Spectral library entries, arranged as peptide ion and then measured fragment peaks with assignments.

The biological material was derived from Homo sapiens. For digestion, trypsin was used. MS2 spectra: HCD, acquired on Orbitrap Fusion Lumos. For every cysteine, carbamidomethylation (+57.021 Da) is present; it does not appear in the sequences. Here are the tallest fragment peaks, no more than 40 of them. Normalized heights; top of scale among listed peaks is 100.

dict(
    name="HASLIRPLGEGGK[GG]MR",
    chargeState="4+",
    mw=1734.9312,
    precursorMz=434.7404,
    msms=[(141.102, 20), (159.091, 20), (175.119, 100, "y1"), (178.220, 96), (181.108, 26, "a2"), (209.103, 57, "b2"), (246.142, 25), (270.703, 24), (272.171, 23), (299.214, 29), (299.714, 41), (303.164, 21, "y4^2+"), (304.162, 34), (306.160, 57, "y2"), (339.709, 19, "b6^2+"), (355.756, 37), (373.222, 32), (401.288, 38), (406.231, 39), (416.229, 21), (420.734, 27), (473.284, 61, "b9^2+"), (501.250, 17), (512.800, 17), (532.329, 46), (538.308, 18), (548.296, 31, "y3"), (560.982, 19), (562.247, 36), (594.343, 23), (594.831, 19, "b12^2+"), (597.415, 24), (605.317, 26, "y4"), (662.349, 20, "y5"), (675.333, 29), (676.328, 19), (707.398, 20), (735.919, 22), (737.462, 18), (742.922, 27)]
)
Probability: 99%

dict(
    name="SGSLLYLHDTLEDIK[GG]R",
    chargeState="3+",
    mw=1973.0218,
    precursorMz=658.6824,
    msms=[(155.117, 17), (163.111, 16), (173.128, 30, "internal SL-CO"), (175.119, 40, "y1"), (178.207, 83), (178.227, 45), (184.939, 15), (200.139, 27), (201.123, 25, "internal SL"), (224.033, 16), (232.094, 36, "b3"), (269.409, 19), (278.114, 20), (327.165, 29, "b4-H2O"), (387.272, 26), (500.358, 23), (530.347, 24, "y3"), (620.818, 89, "y9^2+"), (630.292, 31), (631.273, 40), (633.003, 18), (637.418, 47), (641.263, 28), (645.368, 59, "y4"), (677.358, 52, "y10^2+"), (681.897, 31), (682.393, 53), (691.407, 25), (747.445, 23), (758.890, 72, "y11^2+"), (774.414, 47, "y5"), (815.436, 100, "y12^2+"), (871.981, 28, "y13^2+"), (887.487, 40, "y6"), (915.492, 26, "y14^2+"), (988.545, 38, "y7"), (1067.615, 30), (1103.563, 73, "y8"), (1240.620, 54, "y9"), (1253.737, 23)]
)
Probability: 99%